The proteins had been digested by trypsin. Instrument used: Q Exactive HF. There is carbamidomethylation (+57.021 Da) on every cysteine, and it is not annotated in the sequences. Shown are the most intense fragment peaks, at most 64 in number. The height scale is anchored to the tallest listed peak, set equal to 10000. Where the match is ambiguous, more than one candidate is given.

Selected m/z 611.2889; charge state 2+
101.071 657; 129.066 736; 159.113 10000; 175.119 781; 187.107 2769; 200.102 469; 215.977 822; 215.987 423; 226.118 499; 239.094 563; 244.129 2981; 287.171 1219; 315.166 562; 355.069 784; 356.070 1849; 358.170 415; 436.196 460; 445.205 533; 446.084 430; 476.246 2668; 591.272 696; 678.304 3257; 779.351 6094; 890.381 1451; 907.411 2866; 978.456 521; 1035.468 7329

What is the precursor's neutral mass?
1220.563 Da, calculated as (m/z − 1.00728) × 2.

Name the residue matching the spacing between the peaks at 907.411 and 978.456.
The gap is 71.045, which matches alanine (A), residue mass 71.037.

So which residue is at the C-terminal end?
Residue: arginine (R).

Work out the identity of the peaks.
imm. Q = 101.07; internal-GA = 129.07; a2+ = 159.11; y1+ = 175.12; b2+ = 187.11; internal-AQ = 200.10; b3-H2O+ = 226.12; b3+ = 244.13; a4+ = 287.17; b4+ = 315.17; y3-NH3+ = 358.17; y8-H2O++ = 445.21; y4+ = 476.25; y5+ = 591.27; y6+ = 678.30; y7+ = 779.35; y8-NH3+ = 890.38; y8+ = 907.41; y9+ = 978.46; y10+ = 1035.47

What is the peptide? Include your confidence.
SVGAQTSDTAER
Est. probability: 99%

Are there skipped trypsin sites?
None present.